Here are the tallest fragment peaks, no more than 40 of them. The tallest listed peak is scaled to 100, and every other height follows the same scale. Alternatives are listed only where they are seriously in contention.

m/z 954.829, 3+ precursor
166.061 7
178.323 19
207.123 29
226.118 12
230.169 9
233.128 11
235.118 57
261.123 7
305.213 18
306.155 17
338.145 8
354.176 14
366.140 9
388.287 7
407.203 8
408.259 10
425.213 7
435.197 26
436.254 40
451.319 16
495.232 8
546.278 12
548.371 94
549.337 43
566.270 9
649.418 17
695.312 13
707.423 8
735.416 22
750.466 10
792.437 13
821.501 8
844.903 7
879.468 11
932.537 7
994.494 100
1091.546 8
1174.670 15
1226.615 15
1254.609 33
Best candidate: (tmtpro)-MLWGSDPYPHAEPQQATTPK(tmtpro)
Posterior probability: 0.99
Elemental formula: C117[13C]14H198N28[15N]4O37S; Taxon: Homo sapiens; Neutral mass: 2861.465 Da; Residues the ladder does not order: P9-E12, P13-Q15
Matched peaks:
y1	451.319
y2	548.371
y3	649.418
y4	750.466
y5	821.501
y8	1174.670
b1	436.254
b2	549.337
b3	735.416
b4	792.437
b5	879.468
b6	994.494
b7	1091.546
b8	1254.609
b12^2	844.903
y6-17	932.537
a1	408.259
a3	707.423
a8	1226.615
int(PH-28)	207.123
int(PQ)	226.118
int(PY-28)	233.128
int(PH)	235.118
int(PY)	261.123
int(PHA)	306.155
int(HAE)	338.145
int(PQQ)	354.176
int(PQQA)	425.213
int(PHAE)	435.197
int(PYPH)	495.232
int(PYPHA)	566.270
int(PYPHAE)	695.312
cleaved tag	305.213

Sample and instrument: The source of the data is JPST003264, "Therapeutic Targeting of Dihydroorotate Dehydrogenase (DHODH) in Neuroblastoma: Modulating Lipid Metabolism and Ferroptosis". The sample was prepared from Homo sapiens. The study tests whether the multi-kinase inhibitor Regorafenib acts through DHODH inhibition in neuroblastoma. Proteomes of SK-N-BE(2)C cells treated with Regorafenib or DMSO were compared with DHODH shRNA knockdown and LacZ control cells, three biological replicates each. All samples were multiplexed in one TMTpro 18-plex set and fractionated. Conditions of this sample: strain: SK-N-BE(2)C; material: cells; medium: DMEM with 10% fetal bovine serum; mixed conditions: Regorafenib vs DMSO vehicle, DHODH shRNA knockdown vs LacZ control; fraction: fraction 7. The protease used was trypsin. Acquisition: HCD on Orbitrap Fusion Lumos.